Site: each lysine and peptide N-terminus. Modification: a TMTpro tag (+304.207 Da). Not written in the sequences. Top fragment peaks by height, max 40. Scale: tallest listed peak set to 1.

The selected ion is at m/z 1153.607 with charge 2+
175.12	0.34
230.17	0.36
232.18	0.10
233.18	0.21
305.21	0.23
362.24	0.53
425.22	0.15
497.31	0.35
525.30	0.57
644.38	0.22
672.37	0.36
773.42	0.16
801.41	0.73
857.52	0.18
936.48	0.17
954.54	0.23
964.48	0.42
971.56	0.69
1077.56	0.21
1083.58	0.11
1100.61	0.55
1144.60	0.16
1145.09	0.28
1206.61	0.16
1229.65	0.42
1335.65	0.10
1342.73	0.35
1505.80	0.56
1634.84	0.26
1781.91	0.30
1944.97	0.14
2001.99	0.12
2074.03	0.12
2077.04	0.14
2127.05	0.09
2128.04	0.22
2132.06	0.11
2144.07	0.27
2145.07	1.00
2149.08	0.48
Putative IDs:
1. GYFEYIEENKYSR: firm, 99%
Chemical formula: C94[13C]14H158N20[15N]4O31; Calculated monoisotopic mass: 2305.1876 Da; Intensity explained: 73%; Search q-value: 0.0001; Taxon: Mus musculus; Observed mass: 2305.199 Da
Peak annotations: 175.12 y1 | 305.21 intact tag | 362.24 b1 | 425.22 y3 | 497.31 a2 | 525.30 b2 | 644.38 a3 | 672.37 b3 | 773.42 a4 | 801.41 b4 | 857.52 y4 | 936.48 a5 | 954.54 y5-NH3 | 964.48 b5 | 971.56 y5 | 1077.56 b6 | 1083.58 y6-NH3 | 1100.61 y6 | 1144.60 precursor-H2O 2+ | 1145.09 precursor-NH3 2+ | 1206.61 b7 | 1229.65 y7 | 1335.65 b8 | 1342.73 y8 | 1505.80 y9 | 1634.84 y10 | 1781.91 y11 | 1944.97 y12

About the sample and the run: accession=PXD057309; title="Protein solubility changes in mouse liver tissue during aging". Sample: Mus musculus. Sample details: run type: fraction series; material: liver; fraction: 48. Proteins were cut into peptides with trypsin. Instrument used: Orbitrap Exploris 480. Fragmentation used: HCD.